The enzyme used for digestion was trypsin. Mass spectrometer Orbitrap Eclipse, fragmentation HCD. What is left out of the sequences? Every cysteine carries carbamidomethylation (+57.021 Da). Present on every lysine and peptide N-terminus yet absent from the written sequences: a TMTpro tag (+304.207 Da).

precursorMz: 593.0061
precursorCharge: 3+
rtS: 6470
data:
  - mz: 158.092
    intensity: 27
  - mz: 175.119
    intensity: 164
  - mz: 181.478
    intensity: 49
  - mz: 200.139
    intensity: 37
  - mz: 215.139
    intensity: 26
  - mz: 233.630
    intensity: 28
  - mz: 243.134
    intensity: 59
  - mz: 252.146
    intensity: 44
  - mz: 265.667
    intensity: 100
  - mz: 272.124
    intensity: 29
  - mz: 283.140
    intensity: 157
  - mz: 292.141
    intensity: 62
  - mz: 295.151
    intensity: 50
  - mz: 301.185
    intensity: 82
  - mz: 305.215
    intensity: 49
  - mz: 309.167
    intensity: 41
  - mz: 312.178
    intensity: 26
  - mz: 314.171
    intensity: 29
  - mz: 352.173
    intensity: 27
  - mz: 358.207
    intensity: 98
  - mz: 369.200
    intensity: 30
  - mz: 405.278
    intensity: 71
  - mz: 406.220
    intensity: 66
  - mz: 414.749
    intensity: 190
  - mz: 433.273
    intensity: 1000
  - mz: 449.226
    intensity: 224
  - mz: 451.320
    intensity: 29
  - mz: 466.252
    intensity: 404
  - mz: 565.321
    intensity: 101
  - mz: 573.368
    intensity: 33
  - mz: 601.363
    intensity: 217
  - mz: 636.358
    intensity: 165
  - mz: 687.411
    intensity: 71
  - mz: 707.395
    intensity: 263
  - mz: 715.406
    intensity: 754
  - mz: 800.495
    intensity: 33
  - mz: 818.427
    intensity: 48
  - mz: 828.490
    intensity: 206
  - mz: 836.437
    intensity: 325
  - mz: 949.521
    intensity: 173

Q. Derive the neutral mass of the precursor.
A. 1775.996 Da, obtained as 3 × (m/z − 1.00728).

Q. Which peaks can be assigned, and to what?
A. y1-NH3 = 158.092 | y1 = 175.119 | internal-LE-CO = 215.139 | y4(2+) = 233.630 | internal-LE = 243.134 | internal-EAA = 272.124 | internal-PAN = 283.140 | internal-PGH = 292.141 | y2-NH3 = 295.151 | intact tag = 305.215 | y2 = 312.178 | internal-LEA = 314.171 | y3-NH3 = 352.173 | y3 = 369.200 | a1 = 405.278 | b1 = 433.273 | y4-NH3 = 449.226 | y4 = 466.252 | y5 = 565.321 | a3 = 573.368 | b3 = 601.363 | y6 = 636.358 | a4 = 687.411 | y7 = 707.395 | b4 = 715.406 | a5 = 800.495 | y8-H2O = 818.427 | b5 = 828.490 | y8 = 836.437 | y9 = 949.521

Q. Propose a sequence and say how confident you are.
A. QPANILEAAVPGHR 99%

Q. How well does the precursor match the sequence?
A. The calculated m/z comes out at 593.0062, for an error of -0.1 ppm.